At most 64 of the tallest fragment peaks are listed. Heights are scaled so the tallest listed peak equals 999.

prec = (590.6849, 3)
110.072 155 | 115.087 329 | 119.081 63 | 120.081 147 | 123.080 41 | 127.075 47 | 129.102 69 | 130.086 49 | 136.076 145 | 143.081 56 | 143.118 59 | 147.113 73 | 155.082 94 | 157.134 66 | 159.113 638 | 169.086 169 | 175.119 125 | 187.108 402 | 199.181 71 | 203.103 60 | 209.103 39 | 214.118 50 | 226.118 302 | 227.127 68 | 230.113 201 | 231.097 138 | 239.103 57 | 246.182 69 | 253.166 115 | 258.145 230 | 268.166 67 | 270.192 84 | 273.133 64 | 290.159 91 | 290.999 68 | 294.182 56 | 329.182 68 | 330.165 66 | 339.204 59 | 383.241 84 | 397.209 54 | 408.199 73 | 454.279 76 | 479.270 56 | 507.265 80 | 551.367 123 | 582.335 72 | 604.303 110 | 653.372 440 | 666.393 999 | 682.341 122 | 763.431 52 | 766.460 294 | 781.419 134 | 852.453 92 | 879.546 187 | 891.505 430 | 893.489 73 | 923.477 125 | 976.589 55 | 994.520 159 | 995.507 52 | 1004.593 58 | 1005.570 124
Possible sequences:
1. IRPLADPQLIAQAHVK: 99%
PTMs: none; Calculated mass: 1769.0312 Da; Precursor mass error: +0.9 ppm; Matched intensity: 42%; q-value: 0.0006; Precursor neutral mass: 1769.033 Da; Order not shown by the fragments: I1-R2, P3-A5, P7-Q8
Peak identities:
147.113 → y1
246.182 → y2
383.241 → y3
454.279 → y4
582.335 → y5
653.372 → y6
766.460 → y7
879.546 → y8
270.192 → b2
551.367 → b5
666.393 → b6
891.505 → b8
1004.593 → b9
129.102 → y1-18
130.086 → y1-17
253.166 → b2-17
175.119 → b3-18^2
976.589 → a9
339.204 → internal PQL
397.209 → internal PLAD
408.199 → internal AQAH
110.072 → H immonium

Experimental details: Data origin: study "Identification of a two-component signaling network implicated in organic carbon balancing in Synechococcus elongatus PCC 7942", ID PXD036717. The sample comes from Synechococcus elongatus PCC 7942 = FACHB-805. Sample conditions: strain: PCC 7942; material: cells; genotype: sucrose export strain (CscB-SPS); extract: streptavidin-enriched biotinylated proteins; comparison: RpaA-APEX2 bait versus parent strain without fusion. The protein sample was treated with trypsin for digestion. The measurements were made on Q Exactive. Note that fragments of known charge are reported as if singly charged.